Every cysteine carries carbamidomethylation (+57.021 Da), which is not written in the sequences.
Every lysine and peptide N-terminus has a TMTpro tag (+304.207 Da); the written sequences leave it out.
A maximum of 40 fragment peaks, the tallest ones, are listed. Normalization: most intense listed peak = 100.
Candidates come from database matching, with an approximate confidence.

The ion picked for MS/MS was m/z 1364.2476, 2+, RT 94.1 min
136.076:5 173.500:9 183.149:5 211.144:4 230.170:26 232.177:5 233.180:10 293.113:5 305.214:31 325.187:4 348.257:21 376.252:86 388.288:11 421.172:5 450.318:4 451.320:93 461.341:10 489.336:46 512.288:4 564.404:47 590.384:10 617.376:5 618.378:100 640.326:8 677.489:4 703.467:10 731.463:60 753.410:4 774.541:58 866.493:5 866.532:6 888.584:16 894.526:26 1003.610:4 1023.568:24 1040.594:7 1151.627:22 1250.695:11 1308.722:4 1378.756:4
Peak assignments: 451.320 y1 +K | 564.404 y2 +L | 677.489 y3 +L | 774.541 y4 +P | 888.584 y5 +N | 1003.610 y6 +D | 376.252 b1 +A | 489.336 b2 +I | 618.378 b3 +E | 731.463 b4 +I | 894.526 b5 +Y | 1023.568 b6 +E | 1151.627 b7 +Q | 1250.695 b8 +V | 1378.756 b10 +GA | 348.257 a1 | 461.341 a2 | 590.384 a3 | 703.467 a4 | 866.532 a5 | 183.149 internal-PL-CO | 211.144 internal-PL | 293.113 internal-YE | 325.187 internal-NPL | 421.172 internal-YEQ | 136.076 Imm-Y | 305.214 cleaved tag
Peptide: AIEIYEQVGANTMDNPLLK
Assignment confidence: 99%
Formula: C109[13C]14H201N25[15N]4O37S
Calculated monoisotopic mass: 2726.4810 Da
Mass error: -0.1 ppm
From protein: Beta-soluble NSF attachment protein (Napb, P85969)
Position in protein: 180-198
Stretches of unproven order: G9-A10, N11-M13

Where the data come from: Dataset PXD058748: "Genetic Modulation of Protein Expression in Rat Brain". The sample derives from Rattus norvegicus. The sample: material: whole brain. Proteolysis was carried out with trypsin. Fragment spectra were generated by HCD and measured on Orbitrap Fusion.